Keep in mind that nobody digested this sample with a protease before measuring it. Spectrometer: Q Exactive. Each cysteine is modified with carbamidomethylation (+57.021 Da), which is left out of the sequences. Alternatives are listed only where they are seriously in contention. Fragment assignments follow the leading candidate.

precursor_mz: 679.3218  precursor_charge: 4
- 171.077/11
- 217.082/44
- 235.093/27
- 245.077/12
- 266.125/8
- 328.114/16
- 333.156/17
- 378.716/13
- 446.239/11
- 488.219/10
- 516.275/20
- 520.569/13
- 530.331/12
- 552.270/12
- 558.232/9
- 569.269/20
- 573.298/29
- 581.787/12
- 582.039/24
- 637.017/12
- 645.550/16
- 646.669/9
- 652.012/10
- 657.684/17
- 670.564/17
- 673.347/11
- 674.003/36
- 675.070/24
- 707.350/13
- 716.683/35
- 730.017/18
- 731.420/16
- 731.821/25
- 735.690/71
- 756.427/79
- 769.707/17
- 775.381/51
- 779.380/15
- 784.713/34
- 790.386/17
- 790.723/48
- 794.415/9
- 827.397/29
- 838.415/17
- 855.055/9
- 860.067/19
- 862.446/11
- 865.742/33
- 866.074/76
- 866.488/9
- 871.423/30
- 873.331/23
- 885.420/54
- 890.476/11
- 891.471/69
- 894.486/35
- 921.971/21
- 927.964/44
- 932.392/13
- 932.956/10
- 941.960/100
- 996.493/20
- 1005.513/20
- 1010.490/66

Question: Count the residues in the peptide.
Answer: Peptide length = 22 residues.

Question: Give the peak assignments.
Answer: 217.082 is y2-18; 235.093 is y2; 333.156 is internal QGF; 488.219 is b11^3+; 520.569 is b12^3+; 674.003 is b16^3+; 675.070 is precursor-17^4+; 716.683 is b17^3+; 731.821 is b11^2+; 735.690 is b18^3+; 784.713 is b19^3+; 827.397 is b20^3+; 865.742 is b21^3+; 866.074 is b21^3+ M+1; 873.331 is b7; 885.420 is b14^2+; 932.956 is b15-18^2+; 941.960 is b15^2+; 1010.490 is b16^2+

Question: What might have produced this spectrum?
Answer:
  [Gln->pyro-Glu]-QEMEKEDRRYNPPIIHQGFQDT 0.99

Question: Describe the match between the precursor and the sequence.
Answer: The expected m/z is 679.3211, making the error +1.0 ppm.

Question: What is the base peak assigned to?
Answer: The identity of the m/z 941.960 peak is b15^2+: the first 15 residues (QEMEKEDRRYNPPII), charge 2+.